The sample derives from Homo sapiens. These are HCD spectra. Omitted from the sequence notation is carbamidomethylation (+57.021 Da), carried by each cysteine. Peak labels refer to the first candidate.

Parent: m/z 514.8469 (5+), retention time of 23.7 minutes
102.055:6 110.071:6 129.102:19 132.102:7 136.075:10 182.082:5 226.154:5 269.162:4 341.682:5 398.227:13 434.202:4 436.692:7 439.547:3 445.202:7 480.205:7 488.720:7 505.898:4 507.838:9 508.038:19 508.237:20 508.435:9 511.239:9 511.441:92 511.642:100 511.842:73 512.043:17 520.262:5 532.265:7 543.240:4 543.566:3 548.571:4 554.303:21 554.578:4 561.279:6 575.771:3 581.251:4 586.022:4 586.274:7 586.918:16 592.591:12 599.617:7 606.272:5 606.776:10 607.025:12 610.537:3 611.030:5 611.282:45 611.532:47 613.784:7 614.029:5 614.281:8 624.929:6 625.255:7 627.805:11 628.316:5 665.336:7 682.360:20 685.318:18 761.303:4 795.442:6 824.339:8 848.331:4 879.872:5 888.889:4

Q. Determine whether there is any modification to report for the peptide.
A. The answer is no.

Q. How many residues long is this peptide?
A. 22 residues.

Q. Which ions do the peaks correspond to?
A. 102.055 (imm(E)) | 110.071 (imm(H)) | 132.102 (y1) | 269.162 (y2) | 341.682 (y5++) | 398.227 (y6++) | 436.692 (b8-NH3++) | 439.547 (b12+++) | 445.202 (b8++) | 480.205 (b9-NH3++) | 488.720 (b9++) | 511.239 (b14+++) | 511.441 (prec-NH3^5) | 511.642 (prec-NH3^5 isotope) | 511.842 (prec-NH3^5 2nd isotope) | 512.043 (prec-NH3^5 3rd isotope) | 520.262 (y8++) | 532.265 (y13+++) | 554.303 (y4) | 561.279 (y14+++) | 575.771 (y9-NH3++) | 592.591 (b16+++) | 599.617 (y15+++) | 627.805 (y10++) | 665.336 (y5-NH3) | 682.360 (y5) | 685.318 (y11++) | 795.442 (y6) | 879.872 (b16-NH3++)

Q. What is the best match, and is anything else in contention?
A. KTDRGTDDSPKDSQEDLQERHL
Reliability: 99%

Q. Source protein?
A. Transcription elongation factor A protein-like 3 (TCEAL3, Q969E4), residues 113 to 134 (not unique: other genes encoding it, 2).